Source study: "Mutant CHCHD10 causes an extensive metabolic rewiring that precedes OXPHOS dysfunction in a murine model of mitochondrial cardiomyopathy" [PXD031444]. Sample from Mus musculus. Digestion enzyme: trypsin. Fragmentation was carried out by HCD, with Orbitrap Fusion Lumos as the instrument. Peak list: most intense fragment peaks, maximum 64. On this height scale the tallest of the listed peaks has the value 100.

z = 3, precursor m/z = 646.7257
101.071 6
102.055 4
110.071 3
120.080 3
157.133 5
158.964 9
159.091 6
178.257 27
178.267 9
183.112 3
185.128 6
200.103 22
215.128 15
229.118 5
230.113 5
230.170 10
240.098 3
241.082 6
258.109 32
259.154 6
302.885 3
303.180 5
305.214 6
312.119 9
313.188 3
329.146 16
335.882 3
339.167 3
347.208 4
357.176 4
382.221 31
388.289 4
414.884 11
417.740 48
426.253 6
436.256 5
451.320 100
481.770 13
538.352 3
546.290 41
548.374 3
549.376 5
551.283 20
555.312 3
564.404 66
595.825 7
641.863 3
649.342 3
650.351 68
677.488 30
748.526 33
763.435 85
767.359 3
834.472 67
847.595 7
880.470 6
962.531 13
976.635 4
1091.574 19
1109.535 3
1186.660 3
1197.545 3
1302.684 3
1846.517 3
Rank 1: [TMTpro]-MDVLAQEVALLK[TMTpro]
Probability: 99%
Modified residues: a TMTpro tag on the N-terminus and a TMTpro tag on K12; Molecular formula: C75[13C]14H154N16[15N]4O24S; Matched intensity: 66%; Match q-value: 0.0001; Source protein: Tetranectin (Clec3b, P43025); Precursor neutral mass: 1937.155 Da; Stretches of unproven order: none
Interpreted peaks: 101.071 -> Imm-Q, 102.055 -> Imm-E, 157.133 -> int LA-28, 185.128 -> int LA, 200.103 -> int AQ, 229.118 -> int EV, 230.113 -> int QE-28, 240.098 -> int QE-18, 258.109 -> int QE, 305.214 -> cleaved tag, 313.188 -> int LAQ, 329.146 -> int AQE, 339.167 -> int QEV-18, 357.176 -> int QEV, 436.256 -> b(1), 451.320 -> y(1), 551.283 -> b(2), 564.404 -> y(2), 650.351 -> b(3), 677.488 -> y(3), 748.526 -> y(4), 763.435 -> b(4), 834.472 -> b(5), 847.595 -> y(5), 962.531 -> b(6), 976.635 -> y(6), 1091.574 -> b(7)